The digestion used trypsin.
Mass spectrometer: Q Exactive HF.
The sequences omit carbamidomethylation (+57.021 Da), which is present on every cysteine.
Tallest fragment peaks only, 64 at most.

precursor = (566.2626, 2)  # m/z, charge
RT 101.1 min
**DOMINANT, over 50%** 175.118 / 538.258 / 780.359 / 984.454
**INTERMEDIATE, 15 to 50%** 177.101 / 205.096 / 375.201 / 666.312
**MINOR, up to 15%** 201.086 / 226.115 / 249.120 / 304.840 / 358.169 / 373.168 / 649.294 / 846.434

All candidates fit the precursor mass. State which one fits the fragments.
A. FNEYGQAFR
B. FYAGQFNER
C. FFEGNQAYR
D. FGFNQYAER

Candidate D. A count of matched b and y ions gives 2 for A, 2 for B, 2 for C and 7 for D.

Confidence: almost certain, 99%
Marked peaks: 175.118 (y1), 375.201 (y3), 538.258 (y4), 666.312 (y5), 780.359 (y6), 984.454 (y8), 205.096 (b2), 358.169 (y3-NH3), 649.294 (y5-NH3), 177.101 (a2), 201.086 (internal AE)